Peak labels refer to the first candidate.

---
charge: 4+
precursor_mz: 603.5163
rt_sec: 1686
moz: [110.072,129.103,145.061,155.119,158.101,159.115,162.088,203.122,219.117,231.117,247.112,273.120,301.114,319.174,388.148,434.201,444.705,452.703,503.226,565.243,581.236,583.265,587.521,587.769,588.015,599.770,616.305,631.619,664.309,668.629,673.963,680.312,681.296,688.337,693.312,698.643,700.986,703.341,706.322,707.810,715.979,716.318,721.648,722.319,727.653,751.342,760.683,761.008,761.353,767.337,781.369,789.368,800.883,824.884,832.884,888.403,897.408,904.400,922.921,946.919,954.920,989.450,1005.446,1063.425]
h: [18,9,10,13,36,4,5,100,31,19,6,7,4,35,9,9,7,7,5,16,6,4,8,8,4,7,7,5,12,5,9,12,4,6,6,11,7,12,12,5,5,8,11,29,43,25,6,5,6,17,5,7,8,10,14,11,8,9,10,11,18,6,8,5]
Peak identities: 319.174 is y3, 434.201 is y4, 581.236 is y5, 680.312 is y6, 767.337 is y7, 904.400 is y8, 452.703 is y8++, 1005.446 is y9, 688.337 is y12++, 789.368 is y14++, 832.884 is y15++, 897.408 is y16++, 954.920 is y17++, 698.643 is y19+++, 727.653 is y20+++, 760.683 is y21+++, 231.117 is b2, 503.226 is b5, 616.305 is y6-CH4SO, 703.341 is y7-CH4SO, 800.883 is y15-CH4SO++, 888.403 is y16-H2O++, 922.921 is y17-CH4SO++, 203.122 is a2, 587.521 is precursor-CH4SO++++, 145.061 is int. SG, 219.117 is int. VM[Oxidation]-CO, 247.112 is int. VM[Oxidation], 273.120 is int. SGQ, 301.114 is int. GQD, 388.148 is int. SGQD, 110.072 is imm(H), 587.769 is precursor-CH4SO++++ isotope, 588.015 is precursor-CH4SO++++ 2nd isotope
ID: MVSGQDESSDKEITHSVM[Oxidation]DSGR
Conf.: 0.98
Mass error: -0.7 ppm
Share of listed intensity explained: 63%
Taxon: Homo sapiens

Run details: Source organism: Homo sapiens. Protease used: trypsin. Precursor fragmentation: HCD.